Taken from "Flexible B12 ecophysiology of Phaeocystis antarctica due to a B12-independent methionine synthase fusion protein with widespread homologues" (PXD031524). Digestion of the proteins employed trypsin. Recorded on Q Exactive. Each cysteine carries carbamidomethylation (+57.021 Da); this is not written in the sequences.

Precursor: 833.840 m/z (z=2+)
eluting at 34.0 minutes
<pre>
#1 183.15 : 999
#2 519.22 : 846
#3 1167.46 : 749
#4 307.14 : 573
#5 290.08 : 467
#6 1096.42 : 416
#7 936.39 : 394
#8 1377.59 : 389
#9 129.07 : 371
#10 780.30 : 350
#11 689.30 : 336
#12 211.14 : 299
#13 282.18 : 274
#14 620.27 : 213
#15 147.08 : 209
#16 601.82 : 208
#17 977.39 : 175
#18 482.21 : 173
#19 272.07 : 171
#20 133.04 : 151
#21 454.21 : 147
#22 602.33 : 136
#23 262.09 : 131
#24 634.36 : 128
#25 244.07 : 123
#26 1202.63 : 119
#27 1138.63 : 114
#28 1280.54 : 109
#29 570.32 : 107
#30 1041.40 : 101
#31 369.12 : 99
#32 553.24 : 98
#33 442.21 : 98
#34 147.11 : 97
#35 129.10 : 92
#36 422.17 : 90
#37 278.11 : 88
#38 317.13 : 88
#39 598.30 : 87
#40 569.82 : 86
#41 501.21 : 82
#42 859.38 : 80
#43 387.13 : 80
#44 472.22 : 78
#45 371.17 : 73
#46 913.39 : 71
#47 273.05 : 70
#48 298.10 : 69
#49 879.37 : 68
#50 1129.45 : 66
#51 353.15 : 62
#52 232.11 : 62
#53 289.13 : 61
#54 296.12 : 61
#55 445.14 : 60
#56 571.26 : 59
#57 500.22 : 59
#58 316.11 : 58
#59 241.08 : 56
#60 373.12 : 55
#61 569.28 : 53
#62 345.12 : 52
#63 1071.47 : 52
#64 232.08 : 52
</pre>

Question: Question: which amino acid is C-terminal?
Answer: K, that is, lysine.

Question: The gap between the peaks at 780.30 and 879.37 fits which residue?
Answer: Here the gap is 99.07, a match for valine (V) with its residue mass of 99.07.

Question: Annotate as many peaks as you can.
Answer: 147.11 = y1, 307.14 = y2, 422.17 = y3, 519.22 = y4, 620.27 = y5, 780.30 = y6, 879.37 = y7, 936.39 = y8, 1096.42 = y9, 1167.46 = y10, 1280.54 = y11, 1377.59 = y12, 689.30 = y12²⁺, 290.08 = b2, 387.13 = b3, 500.22 = b4, 571.26 = b5, 129.10 = y1-H2O, 289.13 = y2-H2O, 501.21 = y4-H2O, 272.07 = b2-H2O, 369.12 = b3-H2O, 482.21 = b4-H2O, 553.24 = b5-H2O, 262.09 = a2, 472.22 = a4, 183.15 = internal PI-CO, 211.14 = internal PI, 232.08 = internal AC, 282.18 = internal PIA, 317.13 = internal CGV, 371.17 = internal CPI, 373.12 = internal PDC, 442.21 = internal CPIA, 133.04 = immonium C(cam)

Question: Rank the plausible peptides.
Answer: {"ECPIACGVCTPDCK": "near certain, 99%"}

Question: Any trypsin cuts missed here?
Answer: Zero missed sites.

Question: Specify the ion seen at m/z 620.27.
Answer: The peak at m/z 620.27 belongs to y5, i.e. the last 5 residues (TPDCK), charge 1+.

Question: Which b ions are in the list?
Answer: b2, b3, b4 and b5.